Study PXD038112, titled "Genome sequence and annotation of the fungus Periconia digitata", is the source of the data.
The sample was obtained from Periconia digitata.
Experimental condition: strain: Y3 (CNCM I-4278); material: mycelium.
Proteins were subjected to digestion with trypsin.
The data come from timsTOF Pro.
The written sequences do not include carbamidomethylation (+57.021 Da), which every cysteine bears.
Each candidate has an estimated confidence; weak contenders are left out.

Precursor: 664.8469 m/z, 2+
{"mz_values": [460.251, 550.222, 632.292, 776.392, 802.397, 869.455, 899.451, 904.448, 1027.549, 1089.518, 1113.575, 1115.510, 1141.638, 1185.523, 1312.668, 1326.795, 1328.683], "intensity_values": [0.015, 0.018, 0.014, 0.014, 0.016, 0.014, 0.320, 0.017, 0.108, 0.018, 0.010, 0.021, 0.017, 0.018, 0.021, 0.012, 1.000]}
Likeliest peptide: GMIKPGLGDIGDR - 0.90
Mods: none
Elemental formula: C56H97N17O18S
Precursor mass error: -9.5 ppm
Intensity explained: 90%
Bond coverage: 5 of 12
Protein: uracil phosphoribosyltransferase (PDIGIT_LOCUS14138, A0A9W4URR6)
Position in protein: 213-225
Neutral mass: 1327.679 Da
Order not fixed by the main ion series: G1-I3, G6-L7, G8-D9, I10-R13
Peak identities:
mz,ion
460.251,y4+
632.292,y6+
802.397,y8+
899.451,y9+
1027.549,y10+
869.455,b9+
1328.683,precursor+